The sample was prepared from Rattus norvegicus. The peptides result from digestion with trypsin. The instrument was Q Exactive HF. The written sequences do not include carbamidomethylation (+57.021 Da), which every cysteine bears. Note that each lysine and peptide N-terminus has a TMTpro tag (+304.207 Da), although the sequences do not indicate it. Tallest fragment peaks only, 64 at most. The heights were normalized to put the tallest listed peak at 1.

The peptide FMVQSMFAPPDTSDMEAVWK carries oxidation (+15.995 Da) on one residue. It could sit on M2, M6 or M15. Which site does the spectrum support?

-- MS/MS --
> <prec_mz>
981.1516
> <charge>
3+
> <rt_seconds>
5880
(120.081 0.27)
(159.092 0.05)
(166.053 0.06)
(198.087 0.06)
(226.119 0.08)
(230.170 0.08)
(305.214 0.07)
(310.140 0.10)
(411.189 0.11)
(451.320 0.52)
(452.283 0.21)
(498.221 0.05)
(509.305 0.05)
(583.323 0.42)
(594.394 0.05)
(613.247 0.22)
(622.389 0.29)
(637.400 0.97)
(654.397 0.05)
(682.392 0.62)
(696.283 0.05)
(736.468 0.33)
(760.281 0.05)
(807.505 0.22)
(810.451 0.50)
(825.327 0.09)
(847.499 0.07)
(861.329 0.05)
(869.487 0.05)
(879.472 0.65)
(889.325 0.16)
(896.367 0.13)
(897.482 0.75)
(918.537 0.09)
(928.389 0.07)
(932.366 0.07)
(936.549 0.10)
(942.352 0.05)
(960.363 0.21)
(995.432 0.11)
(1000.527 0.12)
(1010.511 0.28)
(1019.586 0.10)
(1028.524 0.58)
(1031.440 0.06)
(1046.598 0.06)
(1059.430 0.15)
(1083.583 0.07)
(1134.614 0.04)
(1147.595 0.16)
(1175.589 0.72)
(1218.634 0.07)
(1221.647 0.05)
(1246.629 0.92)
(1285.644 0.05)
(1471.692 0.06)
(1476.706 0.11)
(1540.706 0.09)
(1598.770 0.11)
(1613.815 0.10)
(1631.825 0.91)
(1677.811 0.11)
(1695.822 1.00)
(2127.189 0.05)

Site: M15. Peptide: FMVQSMFAPPDTSDM(+15.99)EAVWK. Looking at b7 at 1175.589, b8 at 1246.629 and y12 at 1695.822, the match is with M15, not with M6. The ions b5 at 897.482, b8 at 1246.629 and y12 at 1695.822 fit M15 and not M2.

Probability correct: 99%
Assigned peaks:
120.081: Imm-F
159.092: Imm-W
305.214: whole tag
310.140: int PPD
411.189: int PPDT
451.320: y1
452.283: b1
498.221: int PPDTS
583.323: b2
613.247: int PPDTSD
637.400: y2
654.397: a3
682.392: b3
736.468: y3
807.505: y4
810.451: b4
869.487: a5
879.472: b5-H2O
897.482: b5
918.537: y5-H2O
936.549: y5
1000.527: a6
1010.511: b6-H2O
1019.586: y6-CH4SO
1028.524: b6
1083.583: y6
1134.614: y7-CH4SO
1147.595: a7
1175.589: b7
1218.634: a8
1221.647: y8-CH4SO
1246.629: b8
1285.644: y8
1598.770: y11
1631.825: y12-CH4SO
1677.811: y12-H2O
1695.822: y12